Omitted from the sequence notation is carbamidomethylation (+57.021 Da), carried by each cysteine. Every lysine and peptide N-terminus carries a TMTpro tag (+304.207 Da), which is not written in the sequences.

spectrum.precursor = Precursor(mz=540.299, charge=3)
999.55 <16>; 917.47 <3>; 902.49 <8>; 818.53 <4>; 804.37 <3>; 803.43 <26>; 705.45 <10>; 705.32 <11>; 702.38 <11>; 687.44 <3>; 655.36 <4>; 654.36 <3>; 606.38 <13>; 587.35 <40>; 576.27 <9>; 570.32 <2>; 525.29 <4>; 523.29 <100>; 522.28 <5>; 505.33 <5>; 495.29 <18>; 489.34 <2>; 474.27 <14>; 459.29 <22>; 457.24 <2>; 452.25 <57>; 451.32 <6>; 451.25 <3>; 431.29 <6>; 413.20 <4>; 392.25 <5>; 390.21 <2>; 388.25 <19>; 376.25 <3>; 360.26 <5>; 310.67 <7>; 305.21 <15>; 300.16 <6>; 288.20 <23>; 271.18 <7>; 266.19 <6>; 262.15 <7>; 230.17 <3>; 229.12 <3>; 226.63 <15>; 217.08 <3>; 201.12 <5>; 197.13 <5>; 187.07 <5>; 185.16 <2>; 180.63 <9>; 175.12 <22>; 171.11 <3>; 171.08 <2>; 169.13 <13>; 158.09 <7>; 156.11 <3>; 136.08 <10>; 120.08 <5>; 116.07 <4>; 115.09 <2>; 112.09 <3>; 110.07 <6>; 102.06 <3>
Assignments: 523.29 is b2, 452.25 is b1, 587.35 is y5, 803.43 is y7, 288.20 is y2, 459.29 is b2-CH4SO, 175.12 is y1, 495.29 is a2, 999.55 is y9, 305.21 is tag ion, 474.27 is y4, 169.13 is int. PV-CO, 702.38 is y6, 902.49 is y8, 271.18 is y2-NH3, 158.09 is y1-NH3, 300.16 is int. LGE, 197.13 is int. PV, 201.12 is int. VT, 187.07 is int. GE, 413.20 is int. PVTD, 217.08 is int. TD, 102.06 is imm. E, 112.09 is imm. R-NH3, 171.11 is int. LG, 229.12 is int. DL, 570.32 is y5-NH3, 457.24 is y4-NH3
Candidate: M(ox)APPVTDLGELR
ID confidence: confident, 99%
Alternative assignments: none in contention
Modified residues: oxidation on M1
Cleavages seen: 10 of 11
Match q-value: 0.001
Taxon: Homo sapiens
Observed mass: 1617.875 Da
Termini: one end was not made by the enzyme

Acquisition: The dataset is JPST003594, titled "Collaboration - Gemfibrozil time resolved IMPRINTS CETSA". The sample originates from Homo sapiens. Recorded for this sample: strain: PC3; fraction: 8. Cleaved with trypsin. Acquisition: HCD on Q Exactive.